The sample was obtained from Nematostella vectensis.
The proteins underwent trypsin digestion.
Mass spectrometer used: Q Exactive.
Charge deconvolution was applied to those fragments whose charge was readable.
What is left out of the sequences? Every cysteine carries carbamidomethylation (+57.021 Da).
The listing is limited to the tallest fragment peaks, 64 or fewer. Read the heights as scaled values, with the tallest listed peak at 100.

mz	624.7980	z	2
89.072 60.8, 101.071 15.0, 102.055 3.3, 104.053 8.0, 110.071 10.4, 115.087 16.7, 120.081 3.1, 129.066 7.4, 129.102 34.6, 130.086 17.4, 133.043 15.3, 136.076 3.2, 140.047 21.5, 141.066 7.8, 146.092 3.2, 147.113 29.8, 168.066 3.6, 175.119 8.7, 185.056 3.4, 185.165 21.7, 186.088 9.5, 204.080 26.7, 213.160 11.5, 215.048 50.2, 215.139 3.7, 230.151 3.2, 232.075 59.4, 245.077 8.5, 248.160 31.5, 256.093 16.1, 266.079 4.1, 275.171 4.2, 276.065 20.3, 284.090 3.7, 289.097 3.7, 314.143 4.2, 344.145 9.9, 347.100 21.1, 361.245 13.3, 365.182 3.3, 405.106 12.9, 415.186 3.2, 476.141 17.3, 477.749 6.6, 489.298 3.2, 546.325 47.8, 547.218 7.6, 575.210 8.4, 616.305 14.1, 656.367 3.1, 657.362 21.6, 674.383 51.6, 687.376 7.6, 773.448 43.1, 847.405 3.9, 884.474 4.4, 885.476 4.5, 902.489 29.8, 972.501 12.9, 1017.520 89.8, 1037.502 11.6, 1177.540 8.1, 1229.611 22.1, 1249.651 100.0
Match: ACDEVQGQITK
Match probability: 99%
PTMs: only the fixed ones | Elemental formula: C50H85N15O20S | Monoisotopic mass: 1247.5816 Da | Precursor error: -0.1 ppm | Intensity explained: 60% | Backbone bonds with an ion: 10 of 10 | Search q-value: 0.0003 | Protein: Structural maintenance of chromosomes protein (NEMVEDRAFT_v1g106520, A7S6N1) | Location: 845-855 | Taxon: Nematostella vectensis | Order taken from the database: none
Interpreted peaks:
imm Q: 101.07
imm E: 102.06
y1-H2O: 129.10
y1-NH3: 130.09
imm C(cam): 133.04
y1: 147.11
QG internal: 186.09
a2: 204.08
IT internal: 215.14
y2-H2O: 230.15
b2: 232.08
DE internal: 245.08
y2: 248.16
CD internal: 276.07
QGQ internal: 314.14
DEV internal: 344.15
b3: 347.10
y3: 361.25
CDE internal: 405.11
b4: 476.14
y4: 489.30
y5: 546.33
a5: 547.22
b5: 575.21
y6-H2O: 656.37
y6-NH3: 657.36
y6: 674.38
y7: 773.45
y8-H2O: 884.47
y8-NH3: 885.48
y8: 902.49
y9: 1017.52
y10: 1177.54